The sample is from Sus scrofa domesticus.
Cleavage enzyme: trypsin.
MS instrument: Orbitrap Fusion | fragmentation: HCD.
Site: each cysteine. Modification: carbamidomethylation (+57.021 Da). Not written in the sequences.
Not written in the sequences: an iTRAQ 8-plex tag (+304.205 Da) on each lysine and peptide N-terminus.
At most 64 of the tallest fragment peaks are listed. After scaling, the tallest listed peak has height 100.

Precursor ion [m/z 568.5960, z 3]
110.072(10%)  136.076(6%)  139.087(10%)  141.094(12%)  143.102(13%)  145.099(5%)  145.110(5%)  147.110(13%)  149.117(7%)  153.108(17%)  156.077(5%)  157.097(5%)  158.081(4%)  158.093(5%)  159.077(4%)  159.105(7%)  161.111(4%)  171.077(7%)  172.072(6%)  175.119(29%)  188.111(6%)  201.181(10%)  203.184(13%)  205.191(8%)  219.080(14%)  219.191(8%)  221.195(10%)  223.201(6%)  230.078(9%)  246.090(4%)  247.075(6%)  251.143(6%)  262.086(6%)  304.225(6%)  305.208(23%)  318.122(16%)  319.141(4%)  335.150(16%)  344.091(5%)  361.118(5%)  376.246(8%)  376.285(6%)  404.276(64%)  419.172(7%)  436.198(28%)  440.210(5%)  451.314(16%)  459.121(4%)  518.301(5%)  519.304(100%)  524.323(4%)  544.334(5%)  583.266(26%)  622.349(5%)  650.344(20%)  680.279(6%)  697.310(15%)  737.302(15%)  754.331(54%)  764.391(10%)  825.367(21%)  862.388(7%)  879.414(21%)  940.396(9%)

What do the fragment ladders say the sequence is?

The neutral mass calculated from the precursor m/z 568.5960 and charge 3+ is 1702.766 Da.

y ladder from the C-terminus, baseline water + proton = 19.018:
y1 175.119: +156.101 = R
y2 335.150: +160.031 = C(+57.02)
y3 436.198: +101.048 = T
y4 583.266: +147.068 = F
y5 697.310: +114.044 = N
y6 754.331: +57.021 = G
y7 825.367: +71.036 = A
y8 940.396: +115.029 = D
Step from the final y ion to the whole peptide (MH+): 763.38 = an unassigned stretch

For the b series, read from the N-terminus and start from a proton (1.007):
b2 519.304: +518.297 = a gap that fits D + V, after taking off the terminal +304.21 (order open)
b3 650.344: +131.040 = M
b4 764.391: +114.047 = N
b5 879.414: +115.023 = D

The steps fix <gap 518.297>MNDAGNFTCR, where a mass stands for residues that they leave open.

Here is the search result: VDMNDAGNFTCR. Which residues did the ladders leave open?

The gap of 518.297 is (itraq8)-VD, calculated 518.301.
The whole peptide comes to 1702.771 Da, against 1702.766 measured.

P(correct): 99%
Fragment assignments: {"519.304": "b2", "754.331": "y6", "175.119": "y1", "436.198": "y3", "583.266": "y4", "879.414": "b5", "825.367": "y7", "650.344": "b3", "335.150": "y2", "318.122": "y2-NH3", "697.310": "y5", "737.302": "y6-NH3", "219.080": "internal DM-CO", "764.391": "b4", "230.078": "internal ND", "940.396": "y8", "862.388": "b5-NH3", "419.172": "y3-NH3", "376.285": "a1", "172.072": "internal GN", "262.086": "internal TC", "680.279": "y5-NH3", "247.075": "internal DM", "158.093": "y1-NH3", "361.118": "internal DMN", "622.349": "a3", "246.090": "internal MN", "319.141": "internal GNF"}